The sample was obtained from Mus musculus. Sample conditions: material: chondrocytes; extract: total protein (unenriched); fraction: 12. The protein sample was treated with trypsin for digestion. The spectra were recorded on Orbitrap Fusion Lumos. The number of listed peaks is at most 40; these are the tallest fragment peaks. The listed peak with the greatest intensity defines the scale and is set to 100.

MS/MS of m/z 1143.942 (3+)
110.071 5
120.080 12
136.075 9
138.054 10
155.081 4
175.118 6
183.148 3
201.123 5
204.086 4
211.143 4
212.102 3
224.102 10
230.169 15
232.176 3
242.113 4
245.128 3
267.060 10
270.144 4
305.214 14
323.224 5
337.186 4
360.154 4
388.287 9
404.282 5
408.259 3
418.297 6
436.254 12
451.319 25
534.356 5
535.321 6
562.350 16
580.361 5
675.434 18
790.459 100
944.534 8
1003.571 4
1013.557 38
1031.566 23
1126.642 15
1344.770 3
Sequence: [TMTpro]-SGIIDPGSIVTVSVMLQPFDYDPNEK[TMTpro] - 0.90
Modified residues: a TMTpro tag on the N-terminus and a TMTpro tag on K26
Explained intensity: 74%
Backbone bonds with an ion: 8 of 25
Source protein: Vesicle-associated membrane protein-associated protein A (Vapa, Q9WV55)
Protein's organism: Mus musculus
Neutral mass: 3428.804 Da
Cleavage: one end was not made by the enzyme
Order taken from the database: S1-I3, P6-G7, I9-T11, V12-N24
Ion assignments: b5 = 790.459; b8-H2O = 1013.557; y1 = 451.319; b8 = 1031.566; b4 = 675.434; b3 = 562.350; b9-H2O = 1126.642; whole tag = 305.214; Imm-F = 120.080; int(PGS-H2O) = 224.102; Imm-Y = 136.075; b7 = 944.534; y2 = 580.361; int(SI) = 201.123; a3 = 534.356; int(PFD) = 360.154; int(PGS) = 242.113; int(PG) = 155.081; a8 = 1003.571; int(PN) = 212.102; int(PF) = 245.128; b11 = 1344.770